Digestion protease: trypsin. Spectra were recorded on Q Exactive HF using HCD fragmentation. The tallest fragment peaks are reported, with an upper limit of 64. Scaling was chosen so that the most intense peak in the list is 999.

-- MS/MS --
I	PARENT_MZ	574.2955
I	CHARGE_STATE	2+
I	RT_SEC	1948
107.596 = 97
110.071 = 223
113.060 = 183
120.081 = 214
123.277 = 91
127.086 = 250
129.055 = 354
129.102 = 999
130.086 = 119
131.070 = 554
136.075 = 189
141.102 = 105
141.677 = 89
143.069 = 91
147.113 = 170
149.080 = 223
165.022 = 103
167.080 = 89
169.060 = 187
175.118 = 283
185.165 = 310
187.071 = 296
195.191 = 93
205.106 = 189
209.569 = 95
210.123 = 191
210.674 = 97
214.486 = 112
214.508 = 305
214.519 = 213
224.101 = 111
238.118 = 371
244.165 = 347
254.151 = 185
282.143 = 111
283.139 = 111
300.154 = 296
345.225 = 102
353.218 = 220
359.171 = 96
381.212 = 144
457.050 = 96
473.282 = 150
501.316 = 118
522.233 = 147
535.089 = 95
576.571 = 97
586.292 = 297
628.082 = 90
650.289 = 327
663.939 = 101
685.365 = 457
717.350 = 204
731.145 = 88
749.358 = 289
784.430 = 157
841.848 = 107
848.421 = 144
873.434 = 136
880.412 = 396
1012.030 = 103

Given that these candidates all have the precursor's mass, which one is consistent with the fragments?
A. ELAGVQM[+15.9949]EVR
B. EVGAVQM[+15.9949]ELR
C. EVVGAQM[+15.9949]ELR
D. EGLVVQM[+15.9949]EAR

Answer: D
Matching the b and y ions to the spectrum gives 1 for A, 1 for B, 1 for C and 7 for D.

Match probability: 0.90
Fragment assignments: 175.118 [y1] | 522.233 [y4] | 650.289 [y5] | 749.358 [y6] | 848.421 [y7] | 187.071 [b2] | 300.154 [b3] | 586.292 [y5-CH4SO] | 784.430 [y7-CH4SO] | 169.060 [b2-H2O] | 282.143 [b3-H2O] | 381.212 [b4-H2O]